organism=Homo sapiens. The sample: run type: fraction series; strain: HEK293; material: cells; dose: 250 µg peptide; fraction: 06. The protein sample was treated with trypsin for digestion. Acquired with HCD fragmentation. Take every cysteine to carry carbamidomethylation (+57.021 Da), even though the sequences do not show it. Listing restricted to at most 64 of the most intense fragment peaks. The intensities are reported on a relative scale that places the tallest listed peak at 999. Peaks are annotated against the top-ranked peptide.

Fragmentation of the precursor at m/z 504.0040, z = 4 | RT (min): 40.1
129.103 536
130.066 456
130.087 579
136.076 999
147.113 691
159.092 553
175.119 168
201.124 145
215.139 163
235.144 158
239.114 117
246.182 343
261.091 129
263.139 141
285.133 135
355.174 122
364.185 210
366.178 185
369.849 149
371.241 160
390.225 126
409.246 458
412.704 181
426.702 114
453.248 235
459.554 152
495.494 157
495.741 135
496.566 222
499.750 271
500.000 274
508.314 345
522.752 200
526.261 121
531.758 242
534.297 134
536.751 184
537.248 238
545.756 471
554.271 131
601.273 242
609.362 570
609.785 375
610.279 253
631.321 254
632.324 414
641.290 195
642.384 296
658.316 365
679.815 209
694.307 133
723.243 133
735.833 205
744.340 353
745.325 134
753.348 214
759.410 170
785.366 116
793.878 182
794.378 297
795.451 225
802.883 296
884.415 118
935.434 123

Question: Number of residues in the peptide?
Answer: A total of 16 residues.

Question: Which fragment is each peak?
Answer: y1-H2O (129.103), y1-NH3 (130.087), imm Y (136.076), y1 (147.113), imm W (159.092), internal TV (201.124), internal VY-CO (235.144), b6+++ (239.114), y2 (246.182), internal VY (263.139), internal TVY (364.185), y3 (409.246), b7++ (426.702), y7-H2O++ (453.248), p-NH3++++ (499.750), p-NH3++++ M+1 (500.000), y4 (508.314), b4-NH3 (526.261), b9-H2O++ (536.751), b9-NH3++ (537.248), b9++ (545.756), b10-NH3++ (601.273), y5 (609.362), b10++ (609.785), b5-NH3 (641.290), b5 (658.316), b11-NH3++ (694.307), b12-H2O++ (744.340), b12++ (753.348), b13-H2O++ (793.878), b13-NH3++ (794.378), b13++ (802.883), b14++ (884.415), b8-H2O (935.434)

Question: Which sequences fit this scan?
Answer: KREEDGHTHQWTVYVK (99%)

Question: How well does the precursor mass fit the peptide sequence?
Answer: Theory gives m/z 504.0039; the error is then +0.2 ppm.